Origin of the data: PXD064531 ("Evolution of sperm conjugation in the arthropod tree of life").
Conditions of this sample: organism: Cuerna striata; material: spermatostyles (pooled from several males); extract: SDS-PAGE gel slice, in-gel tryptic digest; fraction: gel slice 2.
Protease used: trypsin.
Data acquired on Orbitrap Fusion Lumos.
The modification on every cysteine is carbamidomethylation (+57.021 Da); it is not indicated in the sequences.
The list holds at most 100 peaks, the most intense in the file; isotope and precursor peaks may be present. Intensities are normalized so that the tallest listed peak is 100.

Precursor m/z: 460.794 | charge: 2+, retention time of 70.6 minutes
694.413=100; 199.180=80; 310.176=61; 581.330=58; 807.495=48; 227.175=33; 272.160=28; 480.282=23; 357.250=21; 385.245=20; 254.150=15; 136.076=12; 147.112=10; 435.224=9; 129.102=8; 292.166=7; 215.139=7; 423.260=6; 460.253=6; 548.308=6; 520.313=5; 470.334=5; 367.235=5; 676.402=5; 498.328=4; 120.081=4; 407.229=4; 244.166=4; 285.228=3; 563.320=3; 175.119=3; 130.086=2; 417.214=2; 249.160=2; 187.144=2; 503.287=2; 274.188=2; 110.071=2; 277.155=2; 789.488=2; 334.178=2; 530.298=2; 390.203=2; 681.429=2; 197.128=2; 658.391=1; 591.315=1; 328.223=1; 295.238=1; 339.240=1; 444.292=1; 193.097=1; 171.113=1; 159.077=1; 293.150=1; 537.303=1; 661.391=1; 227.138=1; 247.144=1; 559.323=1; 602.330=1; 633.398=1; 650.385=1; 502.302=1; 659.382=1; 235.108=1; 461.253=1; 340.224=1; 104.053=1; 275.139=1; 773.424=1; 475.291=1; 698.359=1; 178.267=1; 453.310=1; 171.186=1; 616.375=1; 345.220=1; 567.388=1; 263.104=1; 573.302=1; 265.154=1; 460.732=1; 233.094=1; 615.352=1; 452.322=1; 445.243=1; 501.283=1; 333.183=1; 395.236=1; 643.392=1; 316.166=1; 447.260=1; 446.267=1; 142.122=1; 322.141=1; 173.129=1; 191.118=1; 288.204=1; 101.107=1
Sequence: ILITGIYK
Confidence: 99%
Formula: C45H77N9O11
Backbone bonds with an ion: 7 of 7
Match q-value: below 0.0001
Protein: Peptidase M20 dimerisation domain-containing protein (g.19009, A0A1B6G8F7)
Measured neutral mass: 919.573 Da
Peak labels:
- 147.112: y(1)
- 310.176: y(2)
- 423.260: y(3)
- 480.282: y(4)
- 581.330: y(5)
- 694.413: y(6)
- 807.495: y(7)
- 227.175: b(2)
- 498.328: b(5)
- 129.102: y(1)-18
- 130.086: y(1)-17
- 292.166: y(2)-18
- 293.150: y(2)-17
- 563.320: y(5)-18
- 676.402: y(6)-18
- 789.488: y(7)-18
- 199.180: a(2)
- 470.334: a(5)
- 159.077: internal TG
- 171.113: internal GI
- 187.144: internal IT-28
- 197.128: internal IT-18
- 215.139: internal IT
- 249.160: internal IY-28
- 254.150: internal ITG-18
- 272.160: internal ITG
- 277.155: internal IY
- 328.223: internal LIT
- 334.178: internal GIY
- 385.245: internal LITG
- 435.224: internal TGIY
- 101.107: immonium K
- 136.076: immonium Y